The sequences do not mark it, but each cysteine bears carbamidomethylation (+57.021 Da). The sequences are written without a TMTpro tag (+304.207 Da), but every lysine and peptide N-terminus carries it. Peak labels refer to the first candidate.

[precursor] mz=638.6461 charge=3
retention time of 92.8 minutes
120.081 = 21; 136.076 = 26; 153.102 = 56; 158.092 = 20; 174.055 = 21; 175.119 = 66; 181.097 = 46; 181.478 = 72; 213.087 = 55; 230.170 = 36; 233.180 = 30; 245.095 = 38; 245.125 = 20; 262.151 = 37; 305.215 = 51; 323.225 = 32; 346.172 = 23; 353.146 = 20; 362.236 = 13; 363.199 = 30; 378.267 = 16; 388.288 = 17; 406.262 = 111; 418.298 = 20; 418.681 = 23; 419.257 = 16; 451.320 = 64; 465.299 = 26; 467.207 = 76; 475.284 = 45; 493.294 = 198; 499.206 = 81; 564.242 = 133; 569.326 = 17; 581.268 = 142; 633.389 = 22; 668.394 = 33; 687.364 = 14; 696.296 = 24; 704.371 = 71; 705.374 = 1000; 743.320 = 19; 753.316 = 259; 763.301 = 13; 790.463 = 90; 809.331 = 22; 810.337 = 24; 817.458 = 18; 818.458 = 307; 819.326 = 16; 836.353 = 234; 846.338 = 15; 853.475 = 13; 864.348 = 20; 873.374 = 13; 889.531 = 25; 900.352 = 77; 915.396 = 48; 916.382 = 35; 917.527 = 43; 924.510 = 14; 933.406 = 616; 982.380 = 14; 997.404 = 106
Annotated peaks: y1 +R = 175.119, y2 +S = 262.151, y3 +T = 363.199, y4 +W(diox) = 581.268, y5 +D = 696.296, y6 +G = 753.316, y7 +M(ox) = 900.352, y8 +P = 997.404, y8^2 = 499.206, b1 +T = 406.262, b2 +S = 493.294, b4 +PD = 705.374, b5 +L = 818.458, b6 +V = 917.527, y1-17 = 158.092, y2-17 = 245.125, y3-17 = 346.172, y4-17 = 564.242, y7-64 = 836.353, y8-64 = 933.406, y8-64^2 = 467.207, b2-18 = 475.284, b4-18 = 687.364, a1 = 378.267, a2 = 465.299, a5 = 790.463, a6 = 889.531, int(PD) = 213.087, int(PM(ox)) = 245.095, whole tag = 305.215
Suggested sequence: TSPDLVPM(ox)GDW(diox)TSR (confidence 0.90)
Mods: oxidation on M8 and dioxidation on W11 | Formula: C75[13C]7H129N19[15N]2O29S | Theoretical neutral mass: 1912.9161 Da | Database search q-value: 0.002 | Observed mass: 1912.916 Da

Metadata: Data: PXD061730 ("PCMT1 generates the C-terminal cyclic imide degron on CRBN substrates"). Species in the dataset: Homo sapiens and Mus musculus. Sample conditions: run type: fraction series; material: hippocampus; tmt channels: wild type and Crbn knockout mice (4 each); fraction: 7. Digestion: trypsin. Fragmentation: HCD; instrument: Orbitrap Eclipse.